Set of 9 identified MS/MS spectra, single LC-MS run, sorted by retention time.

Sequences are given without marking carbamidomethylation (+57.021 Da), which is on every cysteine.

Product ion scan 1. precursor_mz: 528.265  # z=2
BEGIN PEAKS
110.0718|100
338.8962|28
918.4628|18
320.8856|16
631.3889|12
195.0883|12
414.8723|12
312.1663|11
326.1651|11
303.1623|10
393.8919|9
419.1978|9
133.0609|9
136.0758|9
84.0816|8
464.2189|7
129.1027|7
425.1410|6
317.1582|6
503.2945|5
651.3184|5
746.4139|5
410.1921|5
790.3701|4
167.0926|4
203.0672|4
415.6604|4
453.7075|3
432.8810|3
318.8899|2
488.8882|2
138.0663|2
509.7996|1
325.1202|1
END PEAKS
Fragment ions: 631.3889 y5; 746.4139 y6 +D; 918.4628 y8 +GD; 195.0883 b2 +HG; 425.1410 b4 +DD; 129.1027 y1-H2O; 167.0926 a2; 84.0816 imm. K-NH3; 110.0718 imm. H
Potential peptides: {"HGDDLRNTK": "99%"}
Matched intensity: 49%
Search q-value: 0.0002

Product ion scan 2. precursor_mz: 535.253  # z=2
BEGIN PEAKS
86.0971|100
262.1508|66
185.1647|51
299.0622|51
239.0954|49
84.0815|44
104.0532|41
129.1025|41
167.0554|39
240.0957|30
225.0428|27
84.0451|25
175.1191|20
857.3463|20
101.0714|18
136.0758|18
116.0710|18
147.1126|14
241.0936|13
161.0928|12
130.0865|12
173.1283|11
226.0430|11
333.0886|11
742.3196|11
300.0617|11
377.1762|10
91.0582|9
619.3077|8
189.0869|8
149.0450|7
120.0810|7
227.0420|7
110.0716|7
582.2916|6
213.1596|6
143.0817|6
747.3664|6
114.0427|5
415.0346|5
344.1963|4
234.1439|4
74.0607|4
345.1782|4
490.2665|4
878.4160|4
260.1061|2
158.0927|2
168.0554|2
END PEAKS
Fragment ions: 147.1126 y1 +K; 234.1439 y2 +S; 582.2916 y5 +GYQ; 742.3196 y6 +C; 857.3463 y7 +D; 213.1596 b2 +VL; 129.1025 y1-H2O; 130.0865 y1-NH3; 344.1963 y3-H2O; 345.1782 y3-NH3; 185.1647 a2; 333.0886 internal-DCG; 84.0451 imm. Q-NH3; 84.0815 imm. K-NH3; 86.0971 imm. L/I; 101.0714 imm. Q; 136.0758 imm. Y
Potential peptides: {"VLDCGYQSK": "99%"}
Matched intensity: 44%
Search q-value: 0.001

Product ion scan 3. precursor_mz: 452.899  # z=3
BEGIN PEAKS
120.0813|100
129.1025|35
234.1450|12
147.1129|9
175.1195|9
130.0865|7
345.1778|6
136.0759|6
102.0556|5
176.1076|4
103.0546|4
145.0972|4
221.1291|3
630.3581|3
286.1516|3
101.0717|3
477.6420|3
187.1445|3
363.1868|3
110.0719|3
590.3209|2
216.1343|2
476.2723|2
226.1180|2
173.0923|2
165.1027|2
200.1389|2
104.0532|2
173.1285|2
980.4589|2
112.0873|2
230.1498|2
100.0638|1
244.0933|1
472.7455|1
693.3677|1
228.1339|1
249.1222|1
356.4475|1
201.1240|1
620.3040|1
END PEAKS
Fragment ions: 147.1129 y1 +K; 234.1450 y2 +S; 363.1868 y3 +E; 476.2723 y4 +L; 590.3209 y5 +N; 980.4589 y8 +NEF; 249.1222 b2 +FT; 620.3040 b5 +KNE; 129.1025 y1-H2O; 130.0865 y1-NH3; 216.1343 y2-H2O; 345.1778 y3-H2O; 173.0923 y3-H2O^2; 221.1291 a2; 200.1389 internal-NL-CO; 228.1339 internal-NL; 230.1498 internal-TK; 244.0933 internal-NE; 102.0556 imm. E; 120.0813 imm. F
Potential peptides: {"FTKNEFNLESK": "99%"}
Matched intensity: 77%
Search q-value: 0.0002

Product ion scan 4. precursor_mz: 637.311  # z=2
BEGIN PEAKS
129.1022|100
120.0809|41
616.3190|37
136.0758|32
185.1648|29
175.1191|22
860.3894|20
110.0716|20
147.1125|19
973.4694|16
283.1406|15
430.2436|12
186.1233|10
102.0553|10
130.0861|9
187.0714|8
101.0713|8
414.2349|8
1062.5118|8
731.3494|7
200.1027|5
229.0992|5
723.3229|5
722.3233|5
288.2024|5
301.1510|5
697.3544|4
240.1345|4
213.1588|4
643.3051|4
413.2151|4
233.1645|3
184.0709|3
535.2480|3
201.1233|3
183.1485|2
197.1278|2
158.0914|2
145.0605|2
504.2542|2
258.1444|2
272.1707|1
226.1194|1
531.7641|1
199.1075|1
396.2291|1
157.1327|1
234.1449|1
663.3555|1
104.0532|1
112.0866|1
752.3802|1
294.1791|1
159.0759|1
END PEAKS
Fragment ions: 175.1191 y1 +R; 430.2436 y4 +PTG; 616.3190 y5 +W; 731.3494 y6 +D; 860.3894 y7 +E; 973.4694 y8 +I; 301.1510 b3 +DGK; 414.2349 b4 +I; 158.0914 y1-NH3; 413.2151 y4-NH3; 283.1406 b3-H2O; 396.2291 b4-H2O; 145.0605 a2; 102.0553 imm. E; 112.0866 imm. R-NH3
Potential peptides: {"DGKIEDWPTGR": "99%"}
Matched intensity: 31%
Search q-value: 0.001

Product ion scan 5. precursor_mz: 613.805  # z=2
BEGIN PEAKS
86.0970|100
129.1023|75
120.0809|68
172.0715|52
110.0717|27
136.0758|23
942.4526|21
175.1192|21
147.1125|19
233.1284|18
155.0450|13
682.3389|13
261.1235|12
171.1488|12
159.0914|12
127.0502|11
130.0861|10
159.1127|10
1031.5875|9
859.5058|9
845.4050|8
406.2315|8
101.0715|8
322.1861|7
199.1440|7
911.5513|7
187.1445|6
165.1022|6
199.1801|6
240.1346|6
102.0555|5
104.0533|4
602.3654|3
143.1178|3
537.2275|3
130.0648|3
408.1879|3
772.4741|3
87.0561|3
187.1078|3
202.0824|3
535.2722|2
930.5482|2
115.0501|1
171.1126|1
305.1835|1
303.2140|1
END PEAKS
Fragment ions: 147.1125 y1 +K; 305.1835 y3 +SA; 406.2315 y4 +T; 535.2722 y5 +E; 682.3389 y6 +F; 845.4050 y7 +Y; 942.4526 y8 +P; 172.0715 b2 +GN; 129.1023 y1-H2O; 130.0861 y1-NH3; 155.0450 b2-NH3; 233.1284 internal-PY-CO; 261.1235 internal-PY; 86.0970 imm. L/I; 87.0561 imm. N; 102.0555 imm. E; 120.0809 imm. F; 136.0758 imm. Y
Potential peptides: {"GNIPYFETSAK": "99%"}
Matched intensity: 70%
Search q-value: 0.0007

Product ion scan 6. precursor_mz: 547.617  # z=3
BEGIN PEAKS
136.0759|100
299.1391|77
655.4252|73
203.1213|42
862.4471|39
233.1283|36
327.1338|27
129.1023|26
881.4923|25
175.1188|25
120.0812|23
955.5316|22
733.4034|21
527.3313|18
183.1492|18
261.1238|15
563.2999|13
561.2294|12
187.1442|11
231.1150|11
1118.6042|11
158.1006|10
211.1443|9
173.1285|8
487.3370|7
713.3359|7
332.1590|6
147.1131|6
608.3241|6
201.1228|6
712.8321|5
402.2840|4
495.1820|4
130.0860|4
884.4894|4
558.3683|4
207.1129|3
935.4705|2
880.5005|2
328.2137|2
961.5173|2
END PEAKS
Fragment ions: 147.1131 y1 +K; 487.3370 y4 +AIR; 558.3683 y5 +A; 655.4252 y6 +P; 328.2137 y6^2; 884.4894 y8 +ND; 955.5316 y9 +A; 1118.6042 y10 +Y; 608.3241 y11^2 +P; 327.1338 b2 +YY; 129.1023 y1-H2O; 130.0860 y1-NH3; 299.1391 a2; 233.1283 internal-PY-CO; 261.1238 internal-PY; 332.1590 internal-PYA; 561.2294 internal-PYAND; 136.0759 imm. Y
Potential peptides: {"YYVPYANDPAAIRK": "99%"}
Matched intensity: 59%
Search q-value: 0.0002

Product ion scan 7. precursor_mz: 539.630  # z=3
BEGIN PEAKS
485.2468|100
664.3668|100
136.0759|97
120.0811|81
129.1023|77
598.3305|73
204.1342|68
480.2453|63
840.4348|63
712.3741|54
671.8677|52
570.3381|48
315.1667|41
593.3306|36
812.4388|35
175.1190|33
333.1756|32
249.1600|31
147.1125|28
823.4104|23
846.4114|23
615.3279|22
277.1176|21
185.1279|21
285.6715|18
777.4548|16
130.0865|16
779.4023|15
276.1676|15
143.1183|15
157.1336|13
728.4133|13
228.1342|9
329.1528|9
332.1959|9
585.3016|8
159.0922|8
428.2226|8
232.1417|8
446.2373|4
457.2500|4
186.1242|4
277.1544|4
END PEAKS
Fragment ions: 147.1125 y1 +K; 204.1342 y2 +G; 333.1756 y3 +E; 480.2453 y4 +F; 593.3306 y5 +L; 664.3668 y6 +A; 777.4548 y7 +I; 329.1528 b3 +GRD; 428.2226 b4 +V; 485.2468 b5 +G; 598.3305 b6 +L; 712.3741 b7 +N; 840.4348 b8 +Q; 129.1023 y1-H2O; 130.0865 y1-NH3; 186.1242 y2-H2O; 315.1667 y3-H2O; 823.4104 b8-NH3; 457.2500 a5; 570.3381 a6; 812.4388 a8; 157.1336 internal-IA-CO; 185.1279 internal-IA; 228.1342 internal-LN; 277.1176 internal-FE; 332.1959 internal-ALF; 120.0811 imm. F
Potential peptides: {"GRDVGLNQIALFEGK": "99%"}
Matched intensity: 74%
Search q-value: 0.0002

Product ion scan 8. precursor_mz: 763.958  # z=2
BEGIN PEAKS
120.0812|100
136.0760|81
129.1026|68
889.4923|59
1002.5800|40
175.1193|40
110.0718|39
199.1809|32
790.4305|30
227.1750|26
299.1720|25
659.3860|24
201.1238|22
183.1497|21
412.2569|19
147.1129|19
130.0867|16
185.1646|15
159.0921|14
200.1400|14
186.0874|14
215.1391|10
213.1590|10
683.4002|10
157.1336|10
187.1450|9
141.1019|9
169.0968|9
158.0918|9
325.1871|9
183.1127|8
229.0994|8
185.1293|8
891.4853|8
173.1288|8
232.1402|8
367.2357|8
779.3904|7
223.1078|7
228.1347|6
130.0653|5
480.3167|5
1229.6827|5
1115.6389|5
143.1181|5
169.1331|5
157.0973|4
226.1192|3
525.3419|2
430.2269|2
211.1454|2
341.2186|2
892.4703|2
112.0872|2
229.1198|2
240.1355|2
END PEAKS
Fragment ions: 175.1193 y1 +R; 232.1402 y2 +G; 659.3860 y7; 790.4305 y8 +M; 889.4923 y9 +V; 1002.5800 y10 +I; 227.1750 b2 +LL; 412.2569 b4 +AN; 525.3419 b5 +L; 158.0918 y1-NH3; 199.1809 a2; 299.1720 internal-LAN; 341.2186 internal-NLI; 112.0872 imm. R-NH3
Potential peptides: {"LLANLIVMGSGIIGR": "99%"}
Matched intensity: 34%
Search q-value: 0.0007

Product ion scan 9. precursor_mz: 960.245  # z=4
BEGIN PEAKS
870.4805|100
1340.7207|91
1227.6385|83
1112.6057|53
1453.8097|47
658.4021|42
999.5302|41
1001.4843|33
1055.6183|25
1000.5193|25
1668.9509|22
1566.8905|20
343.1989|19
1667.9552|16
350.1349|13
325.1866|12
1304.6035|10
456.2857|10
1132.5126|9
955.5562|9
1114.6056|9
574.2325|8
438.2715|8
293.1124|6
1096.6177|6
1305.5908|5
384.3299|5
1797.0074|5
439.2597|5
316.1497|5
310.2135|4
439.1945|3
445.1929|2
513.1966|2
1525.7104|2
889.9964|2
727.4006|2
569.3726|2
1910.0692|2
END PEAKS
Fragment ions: 658.4021 y5; 870.4805 y7 +PD; 999.5302 y8 +E; 1112.6057 y9 +I; 1227.6385 y10 +D; 1340.7207 y11 +I; 1453.8097 y12 +I; 727.4006 y12^2; 1566.8905 y13 +L; 1667.9552 y14 +T; 316.1497 b3 +SVE; 445.1929 b4 +E; 574.2325 b5 +E; 1001.4843 b9; 1132.5126 b10 +M; 1304.6035 b12 +TA; 889.9964 y15-NH3^2; 293.1124 internal-YE; 325.1866 internal-LQT-H2O; 343.1989 internal-LQT; 350.1349 internal-GYE; 456.2857 internal-ILQT; 513.1966 internal-YGYE; 1668.9509 y14 isotope
Potential peptides: {"SVEEELDKAMTAYGYEILQTLIIDIEPDQQVKR": "90%"}
Matched intensity: 85%
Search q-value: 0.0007

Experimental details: The sample material stems from Arabidopsis thaliana. Conditions of this sample: strain: Col-0; material: roots; treatment: naphthyl acetic acid; dose: 5 µM; time: 3 days after treatment (17 days growth); medium: 0.3x Murashige and Skoog, 1% sucrose, liquid; extract: anti-GFP co-immunoprecipitation of crosslinked microsomes. Proteolysis: trypsin. Measurements were performed with Q Exactive as the instrument.